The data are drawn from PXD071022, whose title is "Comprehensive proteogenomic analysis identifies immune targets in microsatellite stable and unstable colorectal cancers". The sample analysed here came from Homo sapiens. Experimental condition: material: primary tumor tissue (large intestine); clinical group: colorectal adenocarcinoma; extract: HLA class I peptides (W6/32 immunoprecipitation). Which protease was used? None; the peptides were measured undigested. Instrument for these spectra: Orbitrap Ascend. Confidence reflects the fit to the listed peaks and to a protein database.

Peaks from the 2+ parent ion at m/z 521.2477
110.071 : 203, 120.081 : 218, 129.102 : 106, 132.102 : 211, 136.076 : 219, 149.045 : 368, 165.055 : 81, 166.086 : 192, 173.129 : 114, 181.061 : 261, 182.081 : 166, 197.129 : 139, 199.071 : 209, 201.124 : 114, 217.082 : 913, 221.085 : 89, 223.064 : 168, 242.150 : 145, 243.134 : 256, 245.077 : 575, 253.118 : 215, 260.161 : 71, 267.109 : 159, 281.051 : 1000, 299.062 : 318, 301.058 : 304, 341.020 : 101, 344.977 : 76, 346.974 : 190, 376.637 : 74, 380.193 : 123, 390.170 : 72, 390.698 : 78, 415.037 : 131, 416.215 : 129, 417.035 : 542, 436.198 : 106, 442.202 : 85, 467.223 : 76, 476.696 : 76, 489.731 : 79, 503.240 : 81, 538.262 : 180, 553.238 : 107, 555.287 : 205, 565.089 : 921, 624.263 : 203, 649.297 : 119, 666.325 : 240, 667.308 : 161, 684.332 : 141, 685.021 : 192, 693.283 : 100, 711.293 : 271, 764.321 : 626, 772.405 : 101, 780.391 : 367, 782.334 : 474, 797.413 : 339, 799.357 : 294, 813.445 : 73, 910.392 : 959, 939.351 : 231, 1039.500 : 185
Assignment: DEIEHSAQL, probability 0.99
Calculated mass: 1040.4775 Da; Error: +3.3 ppm; Matched intensity: 46%; Bonds covered: 7 of 8; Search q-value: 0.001; Protein's organism: Homo sapiens
Assigned peaks: {"110.071": "imm H", "132.102": "y1", "217.082": "a2", "242.150": "y2-18", "243.134": "y2-17", "245.077": "b2", "260.161": "y2", "267.109": "int EH", "380.193": "int IEH", "390.698": "y7-17(2+)", "467.223": "int IEHS", "538.262": "y5-17", "555.287": "y5", "624.263": "b5", "666.325": "y6-18", "667.308": "y6-17", "684.332": "y6", "693.283": "b6-18", "711.293": "b6", "764.321": "b7-18", "780.391": "y7-17", "782.334": "b7", "797.413": "y7", "910.392": "b8"}